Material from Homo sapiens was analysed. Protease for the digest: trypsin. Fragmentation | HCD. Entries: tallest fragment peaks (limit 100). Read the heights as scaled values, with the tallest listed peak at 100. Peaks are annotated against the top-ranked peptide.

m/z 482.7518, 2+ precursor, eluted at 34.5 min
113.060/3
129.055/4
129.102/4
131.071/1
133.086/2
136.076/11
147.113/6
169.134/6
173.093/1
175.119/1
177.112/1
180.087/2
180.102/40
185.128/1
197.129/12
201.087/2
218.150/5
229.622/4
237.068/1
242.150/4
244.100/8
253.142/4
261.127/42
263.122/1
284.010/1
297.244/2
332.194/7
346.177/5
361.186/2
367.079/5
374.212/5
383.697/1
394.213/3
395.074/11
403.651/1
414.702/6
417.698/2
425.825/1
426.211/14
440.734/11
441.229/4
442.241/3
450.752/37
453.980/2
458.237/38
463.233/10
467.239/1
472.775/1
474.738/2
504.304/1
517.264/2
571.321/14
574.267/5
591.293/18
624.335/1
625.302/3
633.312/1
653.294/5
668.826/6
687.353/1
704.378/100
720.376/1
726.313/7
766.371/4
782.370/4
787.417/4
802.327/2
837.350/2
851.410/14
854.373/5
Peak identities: y(1)+ +K 147.113 | y(2)+ +A 218.150 | y(3)+ +N 332.194 | y(4)+ +M 463.233 | y(5)+ +Q 591.293 | y(6)+ +L 704.378 | y(7)+ +M[+15.9949] 851.410 | y(7)++ 426.211 | b(2)+ +LM[+15.9949] 261.127 | b(3)+ +L 374.212 | b(5)+ +QM 633.312 | y(1)-H2O+ 129.102 | y(5)-NH3+ 574.267 | y(6)-NH3+ 687.353 | y(7)-CH4SO+ 787.417 | y(7)-CH4SO++ 394.213 | y(7)-NH3++ 417.698 | b(2)-CH4SO+ 197.129 | p-CH4SO++ 450.752 | LQ internal 242.150
Potential peptides:
* LM[+15.9949]LQMNAK - 99%
Modifications: oxidation on M2
Calculated mass: 963.4882 Da
Precursor error: +0.9 ppm
Explained intensity: 54%
Backbone bonds with an ion: 7 of 7
Residues whose order the peaks leave open: none